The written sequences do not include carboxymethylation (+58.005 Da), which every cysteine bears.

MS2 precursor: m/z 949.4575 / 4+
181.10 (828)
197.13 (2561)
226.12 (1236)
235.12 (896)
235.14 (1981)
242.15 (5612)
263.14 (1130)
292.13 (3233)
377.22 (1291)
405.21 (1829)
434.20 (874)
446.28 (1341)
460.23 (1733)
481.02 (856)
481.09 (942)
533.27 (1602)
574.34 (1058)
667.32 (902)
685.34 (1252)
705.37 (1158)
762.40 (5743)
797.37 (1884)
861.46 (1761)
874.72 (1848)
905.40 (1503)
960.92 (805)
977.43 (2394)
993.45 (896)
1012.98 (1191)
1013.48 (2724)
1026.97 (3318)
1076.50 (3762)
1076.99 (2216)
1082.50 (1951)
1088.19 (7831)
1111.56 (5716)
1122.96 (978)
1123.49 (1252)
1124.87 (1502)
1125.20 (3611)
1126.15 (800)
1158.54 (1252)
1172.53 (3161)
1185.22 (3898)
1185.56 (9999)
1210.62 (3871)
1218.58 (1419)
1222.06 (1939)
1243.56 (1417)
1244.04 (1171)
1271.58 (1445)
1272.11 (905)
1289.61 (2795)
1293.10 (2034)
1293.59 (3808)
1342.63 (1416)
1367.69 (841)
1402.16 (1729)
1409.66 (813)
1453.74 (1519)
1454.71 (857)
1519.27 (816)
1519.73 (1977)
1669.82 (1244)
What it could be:
  AAVYQPQPHPQPPPYGHCVTDSGVVYSVGMQWLK (90%)
Calculated monoisotopic mass: 3793.8021 Da
Explained intensity: 53%
Cleavages seen: 15 of 33
Observed mass: 3793.801 Da
Order taken from the database: A1-V3, P6-H9, P10-Q11, P12-V19, T20-D21, S22-G23, Y26-S27, W32-K34
Fragment annotation:
ion	m/z
b3+	242.15
a4+	377.22
b4+	405.21
y3+	446.28
PQPH internal	460.23
b5+	533.27
y4+	574.34
PQPHPQ internal	685.34
y5+	705.37
y6+	762.40
y7+	861.46
y29+++	1088.19
y9+	1111.56
y31+++	1185.22
y31+++ M+1	1185.56
y10+	1210.62
b23++	1243.56
y23++	1289.61
b24++	1293.10
b24++ M+1	1293.59
b25++	1342.63
y25++	1402.16
y13+	1453.74
y15+	1669.82

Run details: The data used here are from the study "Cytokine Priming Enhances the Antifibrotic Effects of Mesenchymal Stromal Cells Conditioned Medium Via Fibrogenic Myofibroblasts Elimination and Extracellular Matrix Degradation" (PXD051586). Sample: Homo sapiens. Conditioned medium concentrated on 3 kDa filters, protein quantified by Bradford, trypsin digestion; label-free LC-MS/MS on Ultimate 3000 HPLC with Orbitrap Fusion; Mascot search against human SwissProt. Sample details: strain: adipose-derived mesenchymal stromal cells; material: conditioned medium; treatment: none (resting); extract: proteins retained on 3 kDa filter. The sample was digested using trypsin. The mass spectrometer used for acquisition was Orbitrap Fusion.